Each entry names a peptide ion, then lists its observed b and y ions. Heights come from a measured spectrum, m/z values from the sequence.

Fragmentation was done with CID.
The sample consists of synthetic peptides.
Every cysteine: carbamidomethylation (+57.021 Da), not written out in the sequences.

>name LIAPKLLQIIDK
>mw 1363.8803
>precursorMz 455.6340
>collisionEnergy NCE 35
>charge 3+
m/e          Abundance    Ion
--------------------------------------
147.1128     12           y(1)
188.1155     1            y(3)^2+
227.1754     999          b(2)
244.6576     8            y(4)^2+
262.1397     19           y(2)
262.1837     19           b(5)^2+
298.2125     177          b(3)
365.2289     9            y(6)^2+
375.2238     89           y(3)
375.2678     89           b(7)^2+
395.2653     2            b(4)
421.7709     36           y(7)^2+
439.2971     55           b(8)^2+
485.8184     121          y(8)^2+
488.3079     106          y(4)
495.8391     26           b(9)^2+
523.3602     26           b(5)
534.3448     972          y(9)^2+
552.3812     17           b(10)^2+
609.8947     34           b(11)^2+
616.3665     46           y(5)
626.4054     628          y(11)^2+
636.4443     9            b(6)
729.4505     18           y(6)
749.5284     13           b(7)
842.5346     19           y(7)
877.5870     36           b(8)
970.6295     4            y(8)
990.6710     2            b(9)
1067.6823    1            y(9)

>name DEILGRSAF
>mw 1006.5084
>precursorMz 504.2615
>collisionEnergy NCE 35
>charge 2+
m/e          Abundance    Ion
--------------------------------------
166.0863     197          y(1)
237.1234     33           y(2)
245.0768     486          b(2)
269.1426     1            y(5)^2+
324.1554     40           y(3)
325.6847     13           y(6)^2+
358.1609     622          b(3)
382.2267     200          y(7)^2+
386.2034     4            b(7)^2+
421.7220     155          b(8)^2+
446.7480     9            y(8)^2+
471.2449     498          b(4)
480.2565     47           y(4)
528.2664     18           b(5)
537.2780     999          y(5)
650.3621     873          y(6)
684.3675     100          b(6)
763.4461     316          y(7)
771.3995     54           b(7)
842.4366     475          b(8)
892.4887     1            y(8)

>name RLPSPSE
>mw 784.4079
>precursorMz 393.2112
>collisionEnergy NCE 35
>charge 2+
m/e          Abundance    Ion
--------------------------------------
148.0604     419          y(1)
235.0925     63           y(2)
270.1924     226          b(2)
276.1686     88           b(5)^2+
319.6847     152          b(6)^2+
332.1452     722          y(3)
367.2452     43           b(3)
419.1772     32           y(4)
454.2773     863          b(4)
516.2300     205          y(5)
551.3300     20           b(5)
629.3141     1            y(6)
638.3621     999          b(6)

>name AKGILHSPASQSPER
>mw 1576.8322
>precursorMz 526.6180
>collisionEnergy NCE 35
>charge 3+
m/e          Abundance    Ion
--------------------------------------
152.5844     1            y(2)^2+
175.1190     18           y(1)
200.1394     48           b(2)
201.1108     19           y(3)^2+
242.1681     6            b(5)^2+
257.1608     6            b(3)
304.1616     4            y(2)
308.6561     10           y(5)^2+
310.6976     27           b(6)^2+
352.1721     9            y(6)^2+
354.2136     59           b(7)^2+
370.2449     16           b(4)
387.6907     13           y(7)^2+
401.2143     76           y(3)
402.7400     29           b(8)^2+
436.2170     231          y(8)^2+
438.2585     41           b(9)^2+
479.7331     110          y(9)^2+
481.7745     55           b(10)^2+
483.3289     40           b(5)
488.2463     107          y(4)
545.8038     42           b(11)^2+
548.2625     67           y(10)^2+
589.3198     74           b(12)^2+
604.8046     49           y(11)^2+
616.3049     53           y(5)
620.3879     87           b(6)
637.8462     15           b(13)^2+
689.8573     999          y(13)^2+
702.3675     23           b(14)^2+
703.3369     106          y(6)
707.4199     103          b(7)
753.9048     11           y(14)^2+
774.3741     16           y(7)
804.4727     3            b(8)
871.4268     99           y(8)
875.5098     18           b(9)
958.4589     30           y(9)
962.5418     4            b(10)
1095.5178    3            y(10)
1208.6018    1            y(11)

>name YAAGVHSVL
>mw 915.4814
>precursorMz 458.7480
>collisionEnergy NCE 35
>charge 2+
m/e          Abundance    Ion
--------------------------------------
132.1019     29           y(1)
228.1343     5            y(4)^2+
231.1703     10           y(2)
235.1077     487          b(2)
300.1505     7            b(6)^2+
306.1448     106          b(3)
306.1792     106          y(6)^2+
318.2024     14           y(3)
341.6978     66           y(7)^2+
343.6665     29           b(7)^2+
363.1663     25           b(4)
377.2163     9            y(8)^2+
393.2007     404          b(8)^2+
462.2347     7            b(5)
554.3297     43           y(5)
599.2936     44           b(6)
611.3511     232          y(6)
682.3882     999          y(7)
686.3256     25           b(7)
753.4254     86           y(8)
785.3940     347          b(8)

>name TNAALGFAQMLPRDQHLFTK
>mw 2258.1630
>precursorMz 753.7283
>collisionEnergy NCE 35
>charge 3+
m/e          Abundance    Ion
--------------------------------------
216.0979     15           b(2)
248.1605     4            y(2)
287.1350     58           b(3)
323.1896     9            y(5)^2+
358.1721     47           b(4)
387.2189     8            y(6)^2+
395.2289     12           y(3)
471.2562     75           b(5)
508.3130     9            y(4)
522.7829     13           y(8)^2+
528.2776     19           b(6)
571.3093     162          y(9)^2+
627.8513     81           y(10)^2+
645.3719     27           y(5)
675.3461     28           b(7)
686.3637     15           b(13)^2+
693.3715     33           y(11)^2+
746.3832     14           b(8)
757.4008     1            y(12)^2+
773.4304     11           y(6)
792.9194     55           y(13)^2+
866.4536     207          y(14)^2+
874.4418     36           b(9)
876.4359     6            b(16)^2+
888.4574     15           y(7)
894.9644     999          y(15)^2+
932.9780     5            b(17)^2+
951.5063     549          y(16)^2+
987.0249     342          y(17)^2+
1005.4822    18           b(10)
1006.5122    26           b(18)^2+
1044.5585    11           y(8)
1057.0360    11           b(19)^2+
1079.5649    18           y(19)^2+
1118.5663    20           b(11)
1141.6113    7            y(9)
1215.6190    1            b(12)
1254.6953    3            y(10)
1371.7202    1            b(13)
1513.7944    1            y(12)

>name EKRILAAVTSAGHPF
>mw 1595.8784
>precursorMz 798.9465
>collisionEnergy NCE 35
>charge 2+
m/e          Abundance    Ion
--------------------------------------
258.1448     3            b(2)
263.1390     177          y(2)
358.6718     11           y(7)^2+
400.1979     19           y(3)
408.2060     3            y(8)^2+
414.2459     10           b(3)
441.2820     9            b(8)^2+
443.7245     6            y(9)^2+
457.2194     28           y(4)
479.2431     11           y(10)^2+
527.3300     8            b(4)
528.2565     27           y(5)
535.3218     36           b(10)^2+
535.7851     10           y(11)^2+
570.8404     61           b(11)^2+
592.3271     14           y(12)^2+
599.3511     49           b(12)^2+
615.2885     56           y(6)
640.4141     35           b(5)
667.8806     999          b(13)^2+
670.3777     171          y(13)^2+
711.4512     49           b(6)
716.3362     347          y(7)
716.4070     347          b(14)^2+
734.4252     569          y(14)^2+
782.4883     172          b(7)
815.4046     43           y(8)
881.5567     102          b(8)
886.4418     28           y(9)
957.4789     37           y(10)
982.6044     17           b(9)
1069.6365    46           b(10)
1070.5629    33           y(11)
1140.6736    123          b(11)
1183.6470    34           y(12)
1197.6949    251          b(12)
1334.7539    332          b(13)
1339.7480    4            y(13)

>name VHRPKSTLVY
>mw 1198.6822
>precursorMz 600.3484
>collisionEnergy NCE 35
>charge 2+
m/e          Abundance    Ion
--------------------------------------
182.0812     39           y(1)
237.1346     48           b(2)
281.1496     28           y(2)
353.2114     4            b(6)^2+
393.2357     111          b(3)
394.2336     21           y(3)
403.7352     13           b(7)^2+
404.2342     13           y(7)^2+
460.2773     225          b(8)^2+
482.2847     42           y(8)^2+
490.2885     66           b(4)
495.2813     36           y(4)
509.8115     999          b(9)^2+
550.8142     76           y(9)^2+
582.3134     596          y(5)
618.3834     46           b(5)
705.4155     36           b(6)
710.4083     23           y(6)
806.4631     12           b(7)
807.4611     60           y(7)
919.5472     58           b(8)
963.5622     24           y(8)
1018.6156    34           b(9)

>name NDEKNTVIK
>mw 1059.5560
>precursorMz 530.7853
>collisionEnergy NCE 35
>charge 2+
m/e          Abundance    Ion
--------------------------------------
230.0771     295          b(2)
244.1110     64           b(4)^2+
260.1969     408          y(2)
301.1324     6            b(5)^2+
351.6563     128          b(6)^2+
351.7291     128          y(6)^2+
359.1198     459          b(3)
359.2653     459          y(3)
401.1905     228          b(7)^2+
416.2504     999          y(7)^2+
457.7325     115          b(8)^2+
460.3130     216          y(4)
473.7638     864          y(8)^2+
487.2147     181          b(4)
574.3559     702          y(5)
601.2576     77           b(5)
702.3053     939          b(6)
702.4509     939          y(6)
801.3737     538          b(7)
831.4935     623          y(7)
914.4578     622          b(8)
946.5204     34           y(8)